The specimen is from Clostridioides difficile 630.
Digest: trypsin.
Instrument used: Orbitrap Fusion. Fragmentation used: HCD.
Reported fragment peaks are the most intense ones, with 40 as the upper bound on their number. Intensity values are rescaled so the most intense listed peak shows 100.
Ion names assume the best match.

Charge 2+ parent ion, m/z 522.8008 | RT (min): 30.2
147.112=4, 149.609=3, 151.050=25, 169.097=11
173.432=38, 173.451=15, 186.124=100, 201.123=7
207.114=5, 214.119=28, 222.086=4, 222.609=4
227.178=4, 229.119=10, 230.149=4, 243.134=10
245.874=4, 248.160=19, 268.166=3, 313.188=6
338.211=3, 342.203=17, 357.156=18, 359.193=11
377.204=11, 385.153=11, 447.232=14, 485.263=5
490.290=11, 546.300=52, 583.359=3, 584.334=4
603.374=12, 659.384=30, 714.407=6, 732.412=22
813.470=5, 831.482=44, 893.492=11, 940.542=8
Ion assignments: y1 +K at 147.112, y2 +T at 248.160, y3 +E at 377.204, y4 +L at 490.290, y5 +L at 603.374, y6 +E at 732.412, y7 +V at 831.482, b2 +NV at 214.119, b3 +V at 313.188, y2-H2O at 230.149, y3-H2O at 359.193, y6-H2O at 714.407, y7-H2O at 813.470, a2 at 186.124, int VE-CO at 201.123, int LL at 227.178, int VE at 229.119, int EL at 243.134, int VEL at 342.203, int ELLE at 485.263
First choice: NVVELLETK
Probability: 99%
Modifications: none | Molecular formula: C46H81N11O16 | Theoretical neutral mass: 1043.5863 Da | Share of listed intensity explained: 56% | Cleavages seen: 7 of 8 | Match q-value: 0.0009 | Residues whose order the peaks leave open: N1-V2